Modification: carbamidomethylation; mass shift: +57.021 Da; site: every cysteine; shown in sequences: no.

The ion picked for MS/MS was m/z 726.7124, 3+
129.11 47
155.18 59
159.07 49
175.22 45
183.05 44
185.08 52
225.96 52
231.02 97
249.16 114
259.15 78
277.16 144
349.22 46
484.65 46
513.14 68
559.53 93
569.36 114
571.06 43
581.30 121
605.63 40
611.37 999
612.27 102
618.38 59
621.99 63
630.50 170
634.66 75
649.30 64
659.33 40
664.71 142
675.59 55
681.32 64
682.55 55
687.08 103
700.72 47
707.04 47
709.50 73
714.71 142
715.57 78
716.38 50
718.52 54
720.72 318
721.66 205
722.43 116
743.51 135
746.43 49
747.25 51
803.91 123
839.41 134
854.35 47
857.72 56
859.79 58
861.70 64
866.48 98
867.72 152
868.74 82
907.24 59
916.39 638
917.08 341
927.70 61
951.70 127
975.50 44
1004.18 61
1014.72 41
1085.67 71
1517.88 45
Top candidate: EFAPGAYDELASAIIAQQKR
Estimated confidence: 0.99
Modifications: none | Molecular formula: C97H152N26O31 | Calculated monoisotopic mass: 2177.1117 Da | Precursor error: +1.7 ppm | Share of listed intensity explained: 53% | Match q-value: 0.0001 | Residues the ladder does not order: E1-F2, Y7-D8, E9-L10, A13-I14, Q17-K19
Labelled peaks:
| m/z | ion |
|---|---|
| 175.22 | y1 |
| 249.16 | a2 |
| 259.15 | b2-H2O |
| 277.16 | b2 |
| 559.53 | y4 |
| 611.37 | y17(3+) |
| 630.50 | y5 |
| 664.71 | y12(2+) |
| 709.50 | b14-H2O(2+) |
| 720.72 | precursor-H2O(3+) |
| 743.51 | y6 |
| 803.91 | y14(2+) |
| 839.41 | y15(2+) |
| 867.72 | y16(2+) |
| 907.24 | y17-H2O(2+) |
| 916.39 | y17(2+) |
| 927.70 | y8 |
| 951.70 | y18(2+) |
| 1014.72 | y9 |
| 1085.67 | y10 |

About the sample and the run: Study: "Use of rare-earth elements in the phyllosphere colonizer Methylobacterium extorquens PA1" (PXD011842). The sample was taken from Methylorubrum extorquens PA1. Sample conditions: strain: PA1; material: bacterial cells; setting: in planta (Arabidopsis thaliana phyllosphere). Protease: trypsin. The peptide ions were fragmented by HCD; the mass spectrometer was Orbitrap Fusion. Fragment tolerance: 0.5 m/z.